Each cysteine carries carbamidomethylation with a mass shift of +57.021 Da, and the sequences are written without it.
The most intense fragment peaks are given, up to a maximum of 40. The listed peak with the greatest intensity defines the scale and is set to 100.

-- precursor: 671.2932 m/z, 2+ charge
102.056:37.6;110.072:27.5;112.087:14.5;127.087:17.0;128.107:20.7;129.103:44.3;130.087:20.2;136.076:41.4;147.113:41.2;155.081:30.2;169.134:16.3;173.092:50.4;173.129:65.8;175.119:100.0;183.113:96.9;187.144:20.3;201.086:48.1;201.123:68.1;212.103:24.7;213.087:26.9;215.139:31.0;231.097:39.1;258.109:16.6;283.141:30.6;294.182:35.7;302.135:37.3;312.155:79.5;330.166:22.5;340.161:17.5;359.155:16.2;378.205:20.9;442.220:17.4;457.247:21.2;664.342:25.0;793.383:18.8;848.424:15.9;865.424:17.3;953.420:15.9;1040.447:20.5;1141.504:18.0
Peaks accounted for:
175.12,y1
664.34,y5
793.38,y6
953.42,y7
1040.45,y8
1141.50,y9
201.09,b2
302.14,b3
173.09,a2
102.06,immonium E
112.09,immonium R-NH3
Proposed sequence: AETSCEFQVDR
How sure: 99%
Modifications: only the fixed ones | Error: +3.8 ppm | Bonds covered: 6 of 10 | Protein match: Kettin homolog (ketn-1, V6CLP5) | Residues: 1945-1955 | Protein's organism: Caenorhabditis elegans | Neutral mass: 1340.572 Da | Residues whose order the peaks leave open: A1-E2, F7-D10

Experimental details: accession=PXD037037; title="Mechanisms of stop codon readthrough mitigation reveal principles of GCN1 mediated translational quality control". Organisms in this study: Caenorhabditis elegans and Homo sapiens. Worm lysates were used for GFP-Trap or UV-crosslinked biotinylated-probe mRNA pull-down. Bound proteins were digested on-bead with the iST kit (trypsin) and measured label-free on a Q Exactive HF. Protein cleavage by trypsin. The instrument in this experiment was Q Exactive HF; ions were fragmented by HCD.